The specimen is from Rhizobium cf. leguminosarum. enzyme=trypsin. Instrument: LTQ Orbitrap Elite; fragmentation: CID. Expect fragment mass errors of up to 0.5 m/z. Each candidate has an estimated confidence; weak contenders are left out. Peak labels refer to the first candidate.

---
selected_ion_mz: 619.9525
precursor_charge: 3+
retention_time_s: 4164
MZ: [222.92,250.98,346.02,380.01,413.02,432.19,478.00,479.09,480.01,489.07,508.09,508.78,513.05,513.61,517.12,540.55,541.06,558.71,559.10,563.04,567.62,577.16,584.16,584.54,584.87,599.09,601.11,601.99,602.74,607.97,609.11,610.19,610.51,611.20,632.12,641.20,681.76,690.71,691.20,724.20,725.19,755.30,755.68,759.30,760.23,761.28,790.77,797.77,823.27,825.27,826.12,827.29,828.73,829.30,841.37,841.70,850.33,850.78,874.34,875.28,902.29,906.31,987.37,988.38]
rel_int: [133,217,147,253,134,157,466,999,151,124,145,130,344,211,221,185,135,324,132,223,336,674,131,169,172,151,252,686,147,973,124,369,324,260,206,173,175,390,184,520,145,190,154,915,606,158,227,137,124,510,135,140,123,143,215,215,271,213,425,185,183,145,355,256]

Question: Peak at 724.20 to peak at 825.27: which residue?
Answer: gap=101.07; residue=threonine (T); residue mass=101.05

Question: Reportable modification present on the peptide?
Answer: Nope.

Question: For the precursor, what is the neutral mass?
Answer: Neutral mass = 3 × (m/z − 1.00728) = 1856.836 Da.

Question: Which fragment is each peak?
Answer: 478.00 y4 | 577.16 y5 +V | 724.20 y6 +F | 825.27 y7 +T | 479.09 y8++ +M | 599.09 y10++ +QL | 850.33 y15++ | 601.11 y16+++ +T | 902.29 b9 | 517.12 b10++ +M | 567.62 b11++ +T | 641.20 b12++ +F | 690.71 b13++ +V | 755.30 b14++ +E | 790.77 b15++ +A | 558.71 b11-H2O++ | 725.19 y6 13C | 826.12 y7 13C

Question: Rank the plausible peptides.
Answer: GTSDDKGQLMTFVEACR (0.99)